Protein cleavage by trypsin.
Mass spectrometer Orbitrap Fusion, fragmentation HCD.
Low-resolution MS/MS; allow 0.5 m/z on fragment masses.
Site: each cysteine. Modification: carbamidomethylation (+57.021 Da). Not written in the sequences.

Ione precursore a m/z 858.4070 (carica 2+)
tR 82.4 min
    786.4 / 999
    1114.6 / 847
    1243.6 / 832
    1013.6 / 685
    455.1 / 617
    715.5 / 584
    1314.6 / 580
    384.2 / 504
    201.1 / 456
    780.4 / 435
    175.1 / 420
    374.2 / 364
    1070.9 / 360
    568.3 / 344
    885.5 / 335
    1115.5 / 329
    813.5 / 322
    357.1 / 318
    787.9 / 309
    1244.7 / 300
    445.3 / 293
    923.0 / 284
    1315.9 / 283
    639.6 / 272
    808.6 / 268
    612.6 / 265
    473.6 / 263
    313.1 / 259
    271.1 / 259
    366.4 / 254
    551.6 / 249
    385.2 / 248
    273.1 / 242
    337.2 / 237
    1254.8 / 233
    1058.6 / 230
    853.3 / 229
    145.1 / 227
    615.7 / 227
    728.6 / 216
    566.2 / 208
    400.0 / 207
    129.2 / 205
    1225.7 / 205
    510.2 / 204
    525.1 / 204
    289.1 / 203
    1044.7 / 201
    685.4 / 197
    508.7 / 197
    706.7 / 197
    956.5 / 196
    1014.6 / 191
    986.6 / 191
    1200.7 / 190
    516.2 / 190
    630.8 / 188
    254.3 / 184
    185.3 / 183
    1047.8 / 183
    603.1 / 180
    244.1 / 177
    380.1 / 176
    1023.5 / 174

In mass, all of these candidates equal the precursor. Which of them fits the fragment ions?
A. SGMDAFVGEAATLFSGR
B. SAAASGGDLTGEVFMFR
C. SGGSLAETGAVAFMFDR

C, that is, SGGSLAETGAVAFMFDR. b and y ions with a match: 4 for A, 4 for B and 13 for C.

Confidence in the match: 99%
Annotation:
175.1 → y1
568.3 → y4
715.5 → y5
786.4 → y6
885.5 → y7
956.5 → y8
1013.6 → y9
1114.6 → y10
1243.6 → y11
1314.6 → y12
145.1 → b2
289.1 → b4
273.1 → y2-NH3
1225.7 → y11-H2O
271.1 → b4-H2O
384.2 → b5-H2O
455.1 → b6-H2O
685.4 → b8-H2O
813.5 → b10-H2O
374.2 → a5
445.3 → a6
1014.6 → y9 iso1
1115.5 → y10 iso1
1244.7 → y11 iso1